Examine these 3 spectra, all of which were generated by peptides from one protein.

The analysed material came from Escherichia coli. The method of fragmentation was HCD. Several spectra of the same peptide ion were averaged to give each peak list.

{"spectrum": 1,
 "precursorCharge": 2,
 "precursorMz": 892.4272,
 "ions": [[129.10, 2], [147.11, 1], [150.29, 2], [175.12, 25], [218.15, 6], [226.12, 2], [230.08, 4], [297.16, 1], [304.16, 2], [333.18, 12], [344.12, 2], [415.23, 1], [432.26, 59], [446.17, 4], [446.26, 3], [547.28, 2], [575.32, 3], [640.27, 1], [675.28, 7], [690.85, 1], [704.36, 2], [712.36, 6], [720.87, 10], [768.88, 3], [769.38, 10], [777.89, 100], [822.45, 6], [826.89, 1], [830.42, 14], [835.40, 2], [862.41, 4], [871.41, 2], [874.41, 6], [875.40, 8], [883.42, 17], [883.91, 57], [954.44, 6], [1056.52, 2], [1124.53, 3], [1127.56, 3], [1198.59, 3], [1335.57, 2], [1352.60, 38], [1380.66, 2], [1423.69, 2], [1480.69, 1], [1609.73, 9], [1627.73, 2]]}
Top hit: NDNPQAASRPWDKER 99%
Ions assigned: y1 175.12, internal PQ 226.12, b2 230.08, internal PQA 297.16, y2 304.16, b3 344.12, y3-NH3 415.23, y3 432.26, y4 547.28, b6 640.27, y12-NH3 2+ 712.36, y12 2+ 720.87, y13-H2O 2+ 768.88, y13-NH3 2+ 769.38, y13 2+ 777.89, y14-NH3 2+ 826.89, y6 830.42, y14 2+ 835.40, parent-H2O 2+ 883.42, parent-NH3 2+ 883.91, b9 954.44, y8-NH3 1056.52, y9-NH3 1127.56, y10-NH3 1198.59, b12-NH3 1335.57, b12 1352.60, y12-NH3 1423.69, b13 1480.69, b14 1609.73

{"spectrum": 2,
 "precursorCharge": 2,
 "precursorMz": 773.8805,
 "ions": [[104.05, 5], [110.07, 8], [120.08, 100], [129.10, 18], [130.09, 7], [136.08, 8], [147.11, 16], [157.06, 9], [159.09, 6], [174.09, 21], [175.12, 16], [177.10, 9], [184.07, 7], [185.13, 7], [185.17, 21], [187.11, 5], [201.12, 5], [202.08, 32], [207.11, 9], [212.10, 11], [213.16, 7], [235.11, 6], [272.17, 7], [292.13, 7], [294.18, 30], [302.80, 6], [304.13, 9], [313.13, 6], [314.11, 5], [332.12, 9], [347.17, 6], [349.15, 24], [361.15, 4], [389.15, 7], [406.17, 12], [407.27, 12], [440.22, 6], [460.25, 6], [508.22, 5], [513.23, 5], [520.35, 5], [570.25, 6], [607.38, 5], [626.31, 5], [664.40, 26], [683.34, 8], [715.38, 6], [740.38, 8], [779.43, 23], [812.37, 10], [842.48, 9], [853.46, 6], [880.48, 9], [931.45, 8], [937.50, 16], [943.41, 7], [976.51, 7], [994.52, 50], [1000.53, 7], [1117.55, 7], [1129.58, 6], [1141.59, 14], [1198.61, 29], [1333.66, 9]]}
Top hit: NSFGFGGTN(deam)GSLIFK 99%
Ions assigned: F immonium 120.08, y1-H2O 129.10, y1-NH3 130.09, y1 147.11, a2 174.09, b2-H2O 184.07, internal SL 201.12, b2 202.08, internal SF-CO 207.11, internal SF 235.11, internal SFG 292.13, y2 294.18, b3-NH3 332.12, b3 349.15, b4-NH3 389.15, b4 406.17, y3 407.27, y9-H2O 2+ 460.25, y4 520.35, y5 607.38, y6 664.40, y7 779.43, y8 880.48, y9 937.50, y10-H2O 976.51, y10 994.52, y11 1141.59, y12 1198.61

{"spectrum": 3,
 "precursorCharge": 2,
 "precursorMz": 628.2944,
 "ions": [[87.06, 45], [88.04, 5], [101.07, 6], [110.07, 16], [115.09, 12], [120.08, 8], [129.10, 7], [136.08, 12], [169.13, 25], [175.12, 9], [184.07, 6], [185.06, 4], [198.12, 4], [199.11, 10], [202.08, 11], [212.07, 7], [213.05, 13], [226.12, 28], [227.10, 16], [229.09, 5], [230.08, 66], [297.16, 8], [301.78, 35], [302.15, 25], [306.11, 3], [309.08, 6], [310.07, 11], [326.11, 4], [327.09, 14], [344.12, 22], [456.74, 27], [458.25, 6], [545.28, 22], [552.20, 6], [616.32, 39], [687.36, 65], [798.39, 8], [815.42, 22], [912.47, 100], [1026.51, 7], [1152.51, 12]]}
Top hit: NDNPQAASRPW 99%
Ions assigned: a1 87.06, D immonium 88.04, Q immonium 101.07, internal PQ-CO 198.12, a2 202.08, b2-H2O 212.07, b2-NH3 213.05, internal PQ 226.12, b2 230.08, internal PQA 297.16, y2 302.15, b3-H2O 326.11, b3-NH3 327.09, b3 344.12, y8 2+ 456.74, y3 458.25, y4 545.28, b5-NH3 552.20, y5 616.32, y6 687.36, y7-NH3 798.39, y7 815.42, y8 912.47, y9 1026.51

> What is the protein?
3-oxoacyl-[acyl-carrier-protein] synthase 2 (fabF, P0AAI5).

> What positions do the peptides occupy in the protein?
NDNPQAASRPW (213-223), NDNPQAASRPWDKER (213-227), NSFGFGGTNGSLIFK (397-411).

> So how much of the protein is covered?
Out of 413 residues, 30; that is 7%.